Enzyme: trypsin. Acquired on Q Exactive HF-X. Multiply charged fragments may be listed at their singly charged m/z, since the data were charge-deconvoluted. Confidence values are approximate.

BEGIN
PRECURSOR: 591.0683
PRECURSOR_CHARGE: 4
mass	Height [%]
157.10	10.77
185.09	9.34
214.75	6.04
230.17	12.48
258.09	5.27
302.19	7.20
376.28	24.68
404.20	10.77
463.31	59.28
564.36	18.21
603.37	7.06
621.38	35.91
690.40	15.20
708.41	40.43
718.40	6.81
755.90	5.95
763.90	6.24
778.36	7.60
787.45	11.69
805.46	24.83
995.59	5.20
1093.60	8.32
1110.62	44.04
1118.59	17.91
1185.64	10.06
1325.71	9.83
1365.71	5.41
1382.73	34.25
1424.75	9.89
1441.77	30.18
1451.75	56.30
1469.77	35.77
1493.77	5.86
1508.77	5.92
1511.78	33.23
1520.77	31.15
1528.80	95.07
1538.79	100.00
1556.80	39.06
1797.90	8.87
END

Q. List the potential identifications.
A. (tmt)-RVQRPEDASGGSSPSGTSK(tmt)
Assignment confidence: very high, 99%

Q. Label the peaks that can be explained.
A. {"1538.79": "b13-H2O", "1528.80": "a13", "463.31": "y2", "1451.75": "b12-H2O", "1110.62": "b7", "708.41": "y5", "1556.80": "b13", "621.38": "y4", "1469.77": "b12", "1382.73": "b11", "1441.77": "a12", "805.46": "y6", "376.28": "y1", "564.36": "y3", "690.40": "y5-H2O", "230.17": "intact tag", "787.45": "y6-H2O", "157.10": "internal SP-CO", "1325.71": "b10", "185.09": "internal SP", "1797.90": "b16", "1093.60": "b7-NH3", "302.19": "y4-H2O^2", "603.37": "y4-H2O", "1365.71": "b11-NH3", "995.59": "b6"}

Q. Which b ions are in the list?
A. b6, b7, b10, b11, b12, b13 and b16.